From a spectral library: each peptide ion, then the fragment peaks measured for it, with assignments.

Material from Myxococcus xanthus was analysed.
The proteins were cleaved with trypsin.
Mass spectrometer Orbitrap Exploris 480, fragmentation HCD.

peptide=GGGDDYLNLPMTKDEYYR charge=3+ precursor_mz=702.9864
269.107 [100%]
1136.621 [67%]
601.780 [57%] [y9²⁺]
340.144 [55%]
1202.552 [44%] [y9]
946.511 [33%]
1065.583 [31%]
839.414 [30%]
952.499 [29%]
771.885 [28%] [y12²⁺]
637.343 [25%]
453.228 [24%]
252.080 [21%]
715.343 [19%] [y11²⁺]
740.346 [18%]
566.312 [16%]
658.322 [15%] [y10²⁺]
685.347 [14%]
853.417 [12%] [y13²⁺]
327.203 [10%]
974.460 [10%] [y7]
910.931 [9%] [y14²⁺]
287.099 [9%] [b4]
462.256 [9%]
384.115 [9%] [b5-H2O]
665.383 [8%]
745.313 [8%] [y5]
1077.551 [8%]
473.759 [7%]
391.198 [7%] [internal YLN]
347.229 [7%]
630.287 [7%] [y4]
288.081 [6%] [internal GDD]
577.282 [6%]
402.125 [6%] [b5]
1058.502 [5%]
425.233 [5%]
394.125 [5%] [internal DDY]
359.176 [5%]
873.416 [5%] [y6]
251.102 [5%]
1105.499 [5%] [y8]
968.439 [5%] [y15²⁺]
279.097 [5%]
996.956 [5%] [y16²⁺]
643.325 [4%]
978.460 [4%]
350.184 [4%]
937.476 [4%]
299.209 [3%]
904.517 [3%]
538.316 [3%]
519.182 [3%]
1315.636 [3%] [y10]
592.776 [3%] [y9-H2O²⁺]
458.245 [3%] [internal PMTK]
322.181 [3%]
693.859 [3%]
1273.675 [3%]
865.375 [3%]
547.177 [3%] [b6-H2O]
1429.683 [3%] [y11]
322.134 [3%]
763.376 [3%] [y12-NH3²⁺]
Match confidence: 0.99

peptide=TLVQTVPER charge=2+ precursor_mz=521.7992
310.115 [100%]
729.389 [69%] [y6]
601.332 [64%] [y5]
828.458 [61%] [y7]
844.395 [41%]
253.093 [29%]
401.215 [28%] [y3]
472.264 [23%]
409.182 [23%]
747.399 [22%]
667.342 [19%]
500.285 [15%] [y4]
846.470 [14%]
504.258 [13%]
624.311 [12%]
712.369 [11%] [y6-NH3]
292.098 [11%]
407.239 [10%]
292.140 [10%]
379.245 [9%]
356.194 [9%] [y6-H2O²⁺]
384.188 [9%] [y3-NH3]
301.058 [9%]
283.049 [8%]
711.377 [8%] [y6-H2O]
314.208 [8%] [b3]
275.076 [7%]
261.158 [7%]
875.425 [7%]
405.728 [6%] [y7-H2O²⁺]
299.063 [6%]
450.284 [6%]
274.121 [6%]
281.052 [6%]
787.381 [6%]
666.844 [6%]
616.821 [6%]
494.271 [6%]
505.270 [6%]
805.389 [6%]
815.422 [5%]
946.466 [5%]
788.450 [5%]
319.107 [5%]
403.200 [5%]
257.161 [5%]
461.246 [5%]
419.168 [4%]
312.166 [4%]
443.244 [4%]
649.300 [4%]
768.289 [4%]
446.272 [4%]
417.036 [4%]
390.146 [4%]
478.282 [4%]
311.173 [4%]
509.270 [4%]
346.976 [4%]
491.774 [4%]
437.179 [3%]
982.530 [3%]
258.146 [3%]
611.310 [3%]
Match confidence: 0.99

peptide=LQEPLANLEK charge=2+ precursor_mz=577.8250
784.457 [100%] [y7]
913.498 [67%] [y8]
855.402 [33%]
954.472 [32%]
754.353 [25%]
895.489 [24%] [y8-H2O]
791.406 [23%]
890.473 [20%]
371.192 [19%] [b3]
1024.528 [15%] [y9-NH3]
512.278 [15%] [y9-H2O²⁺]
258.109 [13%] [internal QE]
381.224 [13%]
392.731 [13%] [y7²⁺]
574.321 [12%] [y5]
503.278 [12%] [y4]
690.361 [11%]
951.519 [11%]
355.069 [10%]
265.119 [9%]
598.267 [8%]
694.382 [8%]
912.474 [7%]
638.355 [7%] [internal PLANLE]
937.535 [7%]
396.226 [7%] [internal PLAN]
509.309 [7%] [internal PLANL]
809.466 [7%]
300.193 [6%]
258.145 [6%] [y2-H2O]
560.291 [6%]
675.323 [6%]
936.503 [6%]
687.401 [6%] [y6]
595.311 [6%]
428.210 [6%] [internal ANLE]
616.345 [6%]
672.364 [6%]
767.415 [5%]
697.336 [5%]
771.412 [5%]
568.791 [5%]
633.355 [5%]
808.467 [5%]
621.336 [5%]
620.344 [4%]
293.112 [4%]
750.380 [4%]
354.168 [4%] [b3-NH3]
560.821 [4%]
793.441 [4%]
911.468 [4%]
887.501 [4%]
334.142 [3%]
356.068 [3%]
276.155 [3%] [y2]
622.401 [3%]
486.258 [3%] [y4-NH3]
738.434 [3%]
814.929 [3%]
695.371 [3%]
1121.657 [3%]
861.406 [3%]
988.548 [3%]
Match confidence: 0.99

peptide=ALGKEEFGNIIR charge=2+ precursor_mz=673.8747
977.505 [100%] [y8]
581.816 [63%] [y10²⁺]
848.462 [45%] [y7]
1162.620 [42%] [y10]
719.420 [41%] [y6]
766.379 [34%]
572.356 [25%] [y5]
968.464 [25%]
818.429 [22%]
837.422 [22%]
553.307 [21%] [y9²⁺]
638.356 [21%] [y11²⁺]
664.866 [21%] [p-H2O²⁺]
1147.561 [17%]
705.356 [17%]
499.294 [16%] [b5]
656.349 [15%]
770.414 [14%]
577.292 [12%]
655.337 [12%]
539.757 [12%]
816.446 [12%]
1076.533 [12%]
560.279 [11%]
947.485 [11%]
817.438 [11%]
628.324 [11%] [b6]
351.165 [10%]
1134.541 [10%]
385.712 [9%]
326.171 [9%]
917.475 [9%]
960.498 [9%] [y8-H2O+i]
959.497 [9%] [y8-H2O]
315.165 [8%] [internal GKE]
297.155 [8%] [internal GKE-H2O]
1145.623 [8%]
299.208 [8%] [internal LGK]
735.363 [7%]
882.436 [7%]
545.302 [7%]
918.498 [7%]
251.103 [7%]
1183.551 [7%]
329.181 [7%]
361.146 [7%]
1189.573 [7%]
476.245 [7%]
272.166 [7%]
667.676 [7%]
853.405 [6%]
634.316 [6%]
370.247 [6%] [b4]
1105.591 [6%] [y9]
906.426 [6%]
288.202 [6%] [y2]
835.391 [6%]
379.158 [6%]
309.190 [6%]
815.438 [6%]
775.397 [6%] [b7]
702.388 [6%] [y6-NH3]
646.359 [6%]
907.417 [6%]
Match confidence: 0.99

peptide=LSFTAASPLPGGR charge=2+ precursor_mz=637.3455
754.420 [100%] [y8]
596.351 [99%] [y6]
683.384 [87%] [y7]
825.456 [67%] [y9]
495.256 [52%]
926.507 [48%] [y10]
989.504 [45%]
386.214 [42%] [y4]
1059.596 [28%]
745.385 [23%]
330.181 [22%] [b3-H2O]
847.434 [22%]
748.372 [21%]
892.452 [21%]
1160.593 [20%] [y12]
389.180 [18%]
545.304 [16%]
628.837 [16%] [p-NH3²⁺]
1032.514 [15%]
536.776 [14%]
1103.509 [13%]
318.145 [13%] [internal SFT-H2O]
756.407 [13%]
628.343 [13%] [p-H2O²⁺]
460.219 [13%]
1073.565 [12%] [y11]
546.283 [12%]
1058.582 [12%]
545.783 [12%]
286.176 [11%]
369.189 [11%] [y4-NH3]
336.156 [10%] [internal SFT]
674.348 [10%]
747.368 [10%]
846.425 [10%]
685.399 [10%]
800.379 [9%]
505.241 [9%]
302.150 [9%]
502.265 [9%] [b5-H2O]
552.250 [9%]
1074.582 [8%]
634.289 [8%]
431.228 [8%] [b4-H2O]
975.509 [8%]
449.237 [7%] [b4]
687.420 [7%]
786.502 [7%]
407.195 [7%] [internal SFTA]
660.337 [7%] [b7-H2O]
620.331 [7%]
686.424 [7%]
1090.560 [7%]
478.231 [7%]
573.311 [6%] [b6-H2O]
572.298 [6%] [y12-NH3²⁺]
520.275 [6%] [b5]
499.302 [6%] [y5]
400.691 [6%]
528.284 [6%] [y11-H2O²⁺]
928.524 [6%]
619.259 [6%]
414.274 [5%]
494.725 [5%]
Match confidence: 0.99

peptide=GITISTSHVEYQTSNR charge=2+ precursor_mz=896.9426
1408.646 [100%] [y12]
272.161 [83%] [b3]
1133.533 [75%] [y9]
996.476 [67%] [y8]
811.891 [65%] [y14²⁺]
1220.565 [64%] [y10]
888.435 [57%] [p-NH3²⁺]
1321.612 [51%] [y11]
768.363 [42%] [y6]
887.940 [41%] [p-H2O²⁺]
704.825 [40%] [y12²⁺]
761.370 [38%] [y13²⁺]
254.151 [33%] [b3-H2O]
879.427 [27%]
367.236 [26%] [b4-H2O]
605.302 [23%] [y5]
797.412 [22%] [b8]
477.242 [20%] [y4]
661.314 [20%] [y11²⁺]
1025.533 [18%] [b10]
769.384 [18%]
250.119 [17%]
812.907 [16%]
567.271 [16%] [y9²⁺]
779.404 [15%] [b8-H2O]
1521.724 [14%] [y13]
376.195 [12%] [y3]
610.787 [12%] [y10²⁺]
880.399 [10%]
979.422 [10%]
1391.643 [10%]
385.245 [10%] [b4]
454.267 [9%] [b5-H2O]
359.194 [9%]
357.248 [8%] [a4]
339.240 [8%]
472.279 [8%] [b5]
606.314 [8%]
1188.595 [8%] [b11]
1308.520 [8%]
341.183 [7%]
850.371 [7%]
878.935 [7%]
1316.641 [7%] [b12]
537.301 [7%]
998.503 [7%]
302.170 [7%] [internal TIS]
868.471 [6%]
442.227 [6%]
803.384 [6%] [y14-NH3²⁺]
642.350 [6%] [b7-H2O]
1373.651 [6%]
425.214 [6%] [internal TSHV]
1116.529 [6%]
802.887 [6%] [y14-H2O²⁺]
1417.728 [6%]
529.261 [6%]
1317.675 [5%]
1203.555 [5%]
875.423 [5%]
624.325 [5%]
424.217 [5%]
289.159 [5%] [y2]
1623.820 [5%]
Match confidence: 0.99